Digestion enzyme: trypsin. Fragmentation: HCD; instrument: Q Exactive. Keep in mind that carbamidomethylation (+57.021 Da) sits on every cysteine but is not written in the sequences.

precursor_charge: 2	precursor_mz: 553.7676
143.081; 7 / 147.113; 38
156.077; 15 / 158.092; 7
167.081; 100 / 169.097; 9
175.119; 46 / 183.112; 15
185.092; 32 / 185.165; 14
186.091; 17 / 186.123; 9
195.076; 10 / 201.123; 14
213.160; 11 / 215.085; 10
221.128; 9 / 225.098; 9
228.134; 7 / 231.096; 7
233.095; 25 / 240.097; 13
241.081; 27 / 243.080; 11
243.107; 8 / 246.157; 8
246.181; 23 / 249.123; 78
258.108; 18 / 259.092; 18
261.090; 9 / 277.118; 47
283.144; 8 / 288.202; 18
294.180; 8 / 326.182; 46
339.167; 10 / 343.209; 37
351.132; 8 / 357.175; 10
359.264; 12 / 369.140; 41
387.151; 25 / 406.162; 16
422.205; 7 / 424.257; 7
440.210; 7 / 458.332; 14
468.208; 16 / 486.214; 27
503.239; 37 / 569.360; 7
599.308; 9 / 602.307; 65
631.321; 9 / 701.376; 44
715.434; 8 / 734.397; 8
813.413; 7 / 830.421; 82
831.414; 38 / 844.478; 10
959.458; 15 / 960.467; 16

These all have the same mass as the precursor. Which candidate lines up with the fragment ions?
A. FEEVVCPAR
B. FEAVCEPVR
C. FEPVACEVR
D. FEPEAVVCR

Best fit: A

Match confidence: near certain, 99%
What each peak is: y1-NH3 158.09 | internal-PA 169.10 | y1 175.12 | internal-EE-CO 231.10 | internal-EE-H2O 241.08 | y2 246.16 | a2 249.12 | internal-EE 259.09 | b2 277.12 | y3-NH3 326.18 | y3 343.21 | b3 406.16 | y4-NH3 486.21 | y4 503.24 | y5 602.31 | y6 701.38 | y7 830.42 | y8 959.46 | y8 M+1 960.47